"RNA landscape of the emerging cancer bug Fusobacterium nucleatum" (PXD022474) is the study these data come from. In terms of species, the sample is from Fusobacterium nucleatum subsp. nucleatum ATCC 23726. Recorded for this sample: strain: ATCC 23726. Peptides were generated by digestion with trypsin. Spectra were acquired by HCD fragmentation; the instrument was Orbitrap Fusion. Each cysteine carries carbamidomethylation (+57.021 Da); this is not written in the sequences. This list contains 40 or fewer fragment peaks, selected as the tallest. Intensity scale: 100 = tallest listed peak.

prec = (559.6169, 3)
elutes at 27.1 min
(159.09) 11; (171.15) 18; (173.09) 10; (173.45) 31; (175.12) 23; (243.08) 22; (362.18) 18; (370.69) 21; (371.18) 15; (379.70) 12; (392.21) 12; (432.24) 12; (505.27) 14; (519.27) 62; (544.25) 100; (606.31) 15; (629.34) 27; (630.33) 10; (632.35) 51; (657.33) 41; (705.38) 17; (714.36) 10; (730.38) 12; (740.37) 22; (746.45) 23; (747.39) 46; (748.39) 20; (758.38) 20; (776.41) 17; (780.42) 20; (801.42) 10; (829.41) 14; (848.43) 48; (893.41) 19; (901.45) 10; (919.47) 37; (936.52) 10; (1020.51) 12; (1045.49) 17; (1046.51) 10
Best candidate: RDASNLTATDISAWR [0.99]
Modified residues: none | Chemical formula: C70H113N23O25 | Calculated mass: 1675.8278 Da | Precursor error: +0.6 ppm | Explained intensity: 69% | Protein match: Hep/Hag repeat protein (HMPREF0397_0591, D5RBK6)
Explained peaks:
(159.09) 11 [Imm-W]; (171.15) 18 [unassigned]; (173.09) 10 [internal TA]; (173.45) 31 [unassigned]; (175.12) 23 [y1]; (243.08) 22 [unassigned]; (362.18) 18 [unassigned]; (370.69) 21 [b7-H2O++]; (371.18) 15 [b7-NH3++]; (379.70) 12 [b7++]; (392.21) 12 [unassigned]; (432.24) 12 [y3]; (505.27) 14 [unassigned]; (519.27) 62 [y4]; (544.25) 100 [b5]; (606.31) 15 [unassigned]; (629.34) 27 [a6]; (630.33) 10 [unassigned]; (632.35) 51 [y5]; (657.33) 41 [b6]; (705.38) 17 [unassigned]; (714.36) 10 [unassigned]; (730.38) 12 [a7]; (740.37) 22 [b7-H2O]; (746.45) 23 [unassigned]; (747.39) 46 [y6]; (748.39) 20 [unassigned]; (758.38) 20 [b7]; (776.41) 17 [unassigned]; (780.42) 20 [unassigned]; (801.42) 10 [a8]; (829.41) 14 [b8]; (848.43) 48 [y7]; (893.41) 19 [unassigned]; (901.45) 10 [y8-H2O]; (919.47) 37 [y8]; (936.52) 10 [unassigned]; (1020.51) 12 [y9]; (1045.49) 17 [b10]; (1046.51) 10 [unassigned]